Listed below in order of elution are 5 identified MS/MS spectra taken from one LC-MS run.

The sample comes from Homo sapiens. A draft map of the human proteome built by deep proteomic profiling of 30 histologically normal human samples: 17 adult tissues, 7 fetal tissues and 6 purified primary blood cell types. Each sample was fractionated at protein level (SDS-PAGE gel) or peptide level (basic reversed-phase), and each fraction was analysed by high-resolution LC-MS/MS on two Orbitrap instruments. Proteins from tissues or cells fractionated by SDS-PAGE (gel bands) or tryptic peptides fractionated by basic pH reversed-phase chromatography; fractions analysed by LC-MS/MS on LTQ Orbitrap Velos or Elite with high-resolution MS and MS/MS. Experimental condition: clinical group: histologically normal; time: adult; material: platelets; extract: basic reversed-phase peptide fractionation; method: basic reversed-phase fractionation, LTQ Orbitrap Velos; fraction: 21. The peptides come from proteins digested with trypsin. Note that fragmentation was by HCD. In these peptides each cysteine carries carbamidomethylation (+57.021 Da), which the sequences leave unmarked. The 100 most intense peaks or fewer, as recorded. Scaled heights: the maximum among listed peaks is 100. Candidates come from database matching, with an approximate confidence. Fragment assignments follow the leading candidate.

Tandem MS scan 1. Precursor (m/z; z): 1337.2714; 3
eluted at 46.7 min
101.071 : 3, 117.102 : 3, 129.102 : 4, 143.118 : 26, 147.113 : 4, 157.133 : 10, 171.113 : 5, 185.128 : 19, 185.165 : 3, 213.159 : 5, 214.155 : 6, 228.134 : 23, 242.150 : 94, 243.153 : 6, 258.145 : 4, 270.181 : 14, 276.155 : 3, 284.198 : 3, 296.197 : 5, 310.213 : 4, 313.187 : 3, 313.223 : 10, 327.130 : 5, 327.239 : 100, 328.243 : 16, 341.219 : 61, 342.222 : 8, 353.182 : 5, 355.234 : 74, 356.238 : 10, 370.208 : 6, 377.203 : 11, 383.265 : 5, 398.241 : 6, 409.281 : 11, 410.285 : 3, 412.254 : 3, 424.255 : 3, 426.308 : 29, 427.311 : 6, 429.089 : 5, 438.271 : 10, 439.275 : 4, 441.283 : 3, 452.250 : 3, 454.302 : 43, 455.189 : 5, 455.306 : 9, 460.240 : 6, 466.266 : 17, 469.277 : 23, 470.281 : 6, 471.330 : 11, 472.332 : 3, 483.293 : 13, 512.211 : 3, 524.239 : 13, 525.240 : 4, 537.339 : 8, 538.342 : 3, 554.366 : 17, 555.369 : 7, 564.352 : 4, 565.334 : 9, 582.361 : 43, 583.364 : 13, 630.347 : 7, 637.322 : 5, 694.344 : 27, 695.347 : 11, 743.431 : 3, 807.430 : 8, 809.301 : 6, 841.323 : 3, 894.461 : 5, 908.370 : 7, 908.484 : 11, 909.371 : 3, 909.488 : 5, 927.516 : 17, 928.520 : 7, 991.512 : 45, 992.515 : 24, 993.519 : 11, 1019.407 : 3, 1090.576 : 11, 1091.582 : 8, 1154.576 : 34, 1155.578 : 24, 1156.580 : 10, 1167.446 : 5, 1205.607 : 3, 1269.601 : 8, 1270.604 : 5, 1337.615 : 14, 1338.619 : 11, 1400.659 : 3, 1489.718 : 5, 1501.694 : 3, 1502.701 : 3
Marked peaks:
147.113 y1 +K
276.155 y2 +E
377.203 y3 +T
524.239 y4 +M(ox)
637.322 y5 +L
694.344 y6 +G
807.430 y7 +L
894.461 y8 +S
991.512 y9 +P
1154.576 y10 +Y
1269.601 y11 +D
1501.694 y13 +TM
185.128 b2 +LA
242.150 b3 +G
355.234 b4 +I
454.302 b5 +V
582.361 b6 +Q
908.484 b9 +PND
1489.718 b14
129.102 y1-H2O
258.145 y2-H2O
460.240 y4-CH4SO
630.347 y6-CH4SO
743.431 y7-CH4SO
927.516 y9-CH4SO
1090.576 y10-CH4SO
1205.607 y11-CH4SO
564.352 b6-H2O
565.334 b6-NH3
157.133 a2
214.155 a3
327.239 a4
426.308 a5
554.366 a6
143.118 int. GI-CO
171.113 int. GI
185.165 int. IV-CO
213.159 int. IV
228.134 int. VQ
270.181 int. GIV
284.198 int. LGL
327.130 int. PND
341.219 int. IVQ
398.241 int. GIVQ
438.271 int. IVQP
455.189 int. QPND
512.211 int. PNDGQ
101.071 immonium Q
243.153 b3 M+1
328.243 a4 M+1
342.222 int. IVQ M+1
356.238 b4 M+1
427.311 a5 M+1
439.275 int. IVQP M+1
455.306 b5 M+1
525.240 y4 M+1
555.369 a6 M+1
583.364 b6 M+1
695.347 y6 M+1
909.488 b9 M+1
928.520 y9-CH4SO M+1
992.515 y9 M+1
993.519 y9 M+2
1091.582 y10-CH4SO M+1
1155.578 y10 M+1
1156.580 y10 M+2
1270.604 y11 M+1
1502.701 y13 M+1
Interpretation: LAGIVQPNDGQCHVGSDNHYSASTTMDYPSLGLM(ox)TEK (99%)
PTMs: oxidation on M34
Formula: C168H261N47O61S3
Matched intensity: 83%

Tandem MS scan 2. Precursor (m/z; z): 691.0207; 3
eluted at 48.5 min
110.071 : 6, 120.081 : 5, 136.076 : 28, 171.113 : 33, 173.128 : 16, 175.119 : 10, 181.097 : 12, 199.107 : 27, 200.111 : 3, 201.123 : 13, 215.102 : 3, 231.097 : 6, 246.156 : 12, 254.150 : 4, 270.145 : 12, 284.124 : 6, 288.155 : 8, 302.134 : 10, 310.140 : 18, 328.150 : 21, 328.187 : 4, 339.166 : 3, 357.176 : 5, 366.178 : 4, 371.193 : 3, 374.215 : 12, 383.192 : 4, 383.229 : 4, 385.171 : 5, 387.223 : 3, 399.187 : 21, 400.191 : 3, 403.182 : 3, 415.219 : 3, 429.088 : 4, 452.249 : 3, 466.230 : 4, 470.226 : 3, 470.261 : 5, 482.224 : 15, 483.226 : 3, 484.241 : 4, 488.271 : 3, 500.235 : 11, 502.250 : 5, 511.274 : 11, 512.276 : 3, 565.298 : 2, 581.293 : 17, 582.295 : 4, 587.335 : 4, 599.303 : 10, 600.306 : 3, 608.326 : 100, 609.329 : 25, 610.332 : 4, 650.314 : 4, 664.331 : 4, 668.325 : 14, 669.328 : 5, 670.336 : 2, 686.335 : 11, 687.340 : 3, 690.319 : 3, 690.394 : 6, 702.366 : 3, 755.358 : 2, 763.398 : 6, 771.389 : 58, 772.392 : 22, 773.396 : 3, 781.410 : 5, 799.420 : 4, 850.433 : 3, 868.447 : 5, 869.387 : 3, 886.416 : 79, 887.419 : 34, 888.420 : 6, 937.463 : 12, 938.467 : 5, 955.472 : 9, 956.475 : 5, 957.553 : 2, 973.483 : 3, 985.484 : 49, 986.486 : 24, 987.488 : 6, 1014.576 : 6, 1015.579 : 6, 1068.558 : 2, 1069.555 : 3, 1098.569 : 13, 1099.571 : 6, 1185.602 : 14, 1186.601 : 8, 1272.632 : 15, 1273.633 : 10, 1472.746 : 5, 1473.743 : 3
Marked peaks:
175.119 y1 +R
246.156 y2 +A
374.215 y3 +Q
511.274 y4 +H
608.326 y5 +P
771.389 y6 +Y
886.416 y7 +D
985.484 y8 +V
1098.569 y9 +L
1185.602 y10 +S
1272.632 y11 +S
1472.746 y13 +SL
199.107 b2 +PT
328.150 b3 +E
399.187 b4 +A
500.235 b5 +T
599.303 b6 +V
686.335 b7 +S
799.420 b8 +L
973.483 b10 +SS
869.387 y7-NH3
484.241 y8-H2O^2
181.097 b2-H2O
310.140 b3-H2O
482.224 b5-H2O
581.293 b6-H2O
668.325 b7-H2O
781.410 b8-H2O
868.447 b9-H2O
955.472 b10-H2O
1068.558 b11-H2O
171.113 a2
371.193 a4
173.128 int. TV-CO
201.123 int. TV
215.102 int. VD
231.097 int. TE
270.145 int. TVS-H2O
284.124 int. TEA-H2O
288.155 int. TVS
302.134 int. TEA
328.187 int. LVD
387.223 int. VSLS
403.182 int. TEAT
415.219 int. SLVD
110.071 immonium H
136.076 immonium Y
200.111 b2 M+1
400.191 b4 M+1
483.226 b5-H2O M+1
512.276 y4 M+1
582.295 b6-H2O M+1
600.306 b6 M+1
609.329 y5 M+1
610.332 y5 M+2
669.328 b7-H2O M+1
670.336 b7-H2O M+2
687.340 b7 M+1
772.392 y6 M+1
773.396 y6 M+2
887.419 y7 M+1
888.420 y7 M+2
956.475 b10-H2O M+1
986.486 y8 M+1
987.488 y8 M+2
1069.555 b11-H2O M+1
1099.571 y9 M+1
1186.601 y10 M+1
1273.633 y11 M+1
1473.743 y13 M+1
Interpretation: PTEATVSLSSLVDYPHQAR (99%)
PTMs: none
Formula: C90H143N25O31
Matched intensity: 88%

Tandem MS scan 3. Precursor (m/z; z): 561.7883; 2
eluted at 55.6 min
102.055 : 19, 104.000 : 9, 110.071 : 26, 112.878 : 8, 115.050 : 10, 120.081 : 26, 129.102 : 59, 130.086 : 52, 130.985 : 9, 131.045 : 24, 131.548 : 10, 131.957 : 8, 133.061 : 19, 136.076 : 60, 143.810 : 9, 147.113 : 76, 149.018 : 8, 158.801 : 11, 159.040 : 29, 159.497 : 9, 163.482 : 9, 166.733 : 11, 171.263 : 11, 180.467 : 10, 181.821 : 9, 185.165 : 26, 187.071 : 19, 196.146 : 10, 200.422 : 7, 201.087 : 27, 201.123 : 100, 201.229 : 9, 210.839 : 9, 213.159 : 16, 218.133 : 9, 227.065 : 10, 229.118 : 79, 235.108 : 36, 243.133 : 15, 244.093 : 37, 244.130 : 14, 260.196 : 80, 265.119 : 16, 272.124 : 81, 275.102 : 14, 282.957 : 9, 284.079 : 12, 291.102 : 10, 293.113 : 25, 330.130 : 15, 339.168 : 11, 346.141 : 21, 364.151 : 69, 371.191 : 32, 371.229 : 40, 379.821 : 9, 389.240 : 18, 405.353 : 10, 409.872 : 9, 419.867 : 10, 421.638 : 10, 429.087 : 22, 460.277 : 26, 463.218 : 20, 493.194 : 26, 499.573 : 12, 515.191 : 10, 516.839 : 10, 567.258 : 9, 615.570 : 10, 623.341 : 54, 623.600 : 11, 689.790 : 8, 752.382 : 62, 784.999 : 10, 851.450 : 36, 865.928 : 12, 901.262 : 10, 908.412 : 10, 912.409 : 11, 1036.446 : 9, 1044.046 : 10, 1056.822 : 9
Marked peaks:
147.113 y1 +K
260.196 y2 +L
389.240 y3 +E
460.277 y4 +A
623.341 y5 +Y
752.382 y6 +E
851.450 y7 +V
159.040 b1 +(carb)-D
272.124 b2 +I
371.191 b3 +V
129.102 y1-H2O
130.086 y1-NH3
371.229 y3-H2O
131.045 a1
244.130 a2
346.141 int. EYA-H2O
364.151 int. EYA
463.218 int. VEYA
493.194 int. EYAE
102.055 immonium E
136.076 immonium Y
Interpretation: (carb)-DIVEYAELK (99%)
PTMs: carbamylation on the N-terminus
Formula: C50H79N11O18
Matched intensity: 49%

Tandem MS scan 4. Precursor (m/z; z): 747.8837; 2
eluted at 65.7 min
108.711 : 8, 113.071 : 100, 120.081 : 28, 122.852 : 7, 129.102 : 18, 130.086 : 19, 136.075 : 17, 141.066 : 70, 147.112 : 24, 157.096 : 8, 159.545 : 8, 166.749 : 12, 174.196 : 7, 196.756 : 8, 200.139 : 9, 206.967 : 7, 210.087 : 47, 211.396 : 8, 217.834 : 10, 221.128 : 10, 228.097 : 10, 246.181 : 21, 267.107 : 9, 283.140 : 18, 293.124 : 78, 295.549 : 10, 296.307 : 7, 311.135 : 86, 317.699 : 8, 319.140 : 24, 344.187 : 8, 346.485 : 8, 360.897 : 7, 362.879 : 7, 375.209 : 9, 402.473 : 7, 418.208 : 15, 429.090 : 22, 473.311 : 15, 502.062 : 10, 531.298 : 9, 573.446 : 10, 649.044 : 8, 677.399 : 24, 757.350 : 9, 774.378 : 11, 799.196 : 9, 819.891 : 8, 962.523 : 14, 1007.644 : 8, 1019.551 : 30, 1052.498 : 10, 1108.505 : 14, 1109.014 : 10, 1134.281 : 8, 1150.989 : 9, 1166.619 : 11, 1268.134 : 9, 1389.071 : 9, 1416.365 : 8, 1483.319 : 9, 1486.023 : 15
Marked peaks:
147.112 y1 +K
246.181 y2 +V
473.311 y4 +NI
677.399 y6 +GF
962.523 y9 +GEV
1019.551 y10 +G
1166.619 y11 +F
141.066 b1 +(carb)-P
228.097 b2 +S
129.102 y1-H2O
130.086 y1-NH3
210.087 b2-H2O
311.135 b3-H2O
113.071 a1
157.096 int. VG
319.140 int. GFN
418.208 int. VGFN
120.081 immonium F
Interpretation: (carb)-PSTFGGEVGFNIVK (99%)
PTMs: carbamylation on the N-terminus
Formula: C68H103N17O21
Matched intensity: 53%

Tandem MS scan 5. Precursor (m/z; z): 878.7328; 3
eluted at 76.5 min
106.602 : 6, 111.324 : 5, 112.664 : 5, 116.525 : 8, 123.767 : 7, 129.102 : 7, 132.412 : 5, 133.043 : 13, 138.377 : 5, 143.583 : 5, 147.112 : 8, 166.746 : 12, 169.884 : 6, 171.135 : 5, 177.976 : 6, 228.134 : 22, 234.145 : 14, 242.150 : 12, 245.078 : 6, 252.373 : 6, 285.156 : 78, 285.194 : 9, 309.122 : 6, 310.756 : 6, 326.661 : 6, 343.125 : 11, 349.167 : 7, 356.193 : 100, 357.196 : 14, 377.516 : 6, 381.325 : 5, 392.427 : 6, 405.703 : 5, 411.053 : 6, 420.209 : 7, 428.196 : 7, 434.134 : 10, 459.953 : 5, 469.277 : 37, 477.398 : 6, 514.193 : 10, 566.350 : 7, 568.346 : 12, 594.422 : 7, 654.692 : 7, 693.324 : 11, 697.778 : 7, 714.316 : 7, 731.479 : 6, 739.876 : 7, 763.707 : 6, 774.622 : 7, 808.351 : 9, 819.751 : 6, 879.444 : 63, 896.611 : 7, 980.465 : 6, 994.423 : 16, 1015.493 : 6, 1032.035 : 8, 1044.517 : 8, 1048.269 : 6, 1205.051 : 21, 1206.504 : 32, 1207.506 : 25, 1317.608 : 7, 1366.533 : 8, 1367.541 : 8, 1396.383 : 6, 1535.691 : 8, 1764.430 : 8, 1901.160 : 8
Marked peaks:
147.112 y1 +K
234.145 y2 +S
420.209 y4 +DA
693.324 y6 +SW
808.351 y7 +D
994.423 y8 +W
1206.504 y10 +PD
1366.533 y11 +C
228.134 b2 +(carb)-AL
285.156 b3 +G
356.193 b4 +A
469.277 b5 +L
568.346 b6 +V
129.102 y1-H2O
242.150 int. LGA
428.196 int. PGLC
434.134 int. DSCA
514.193 int. PDWD
133.043 immonium C(cam)
357.196 b4 M+1
1207.506 y10 M+1
1367.541 y11 M+1
Interpretation: (carb)-ALGALVDSCAPGLCPDWDSWDASK (99%)
PTMs: carbamylation on the N-terminus
Formula: C113H168N30O39S2
Matched intensity: 53%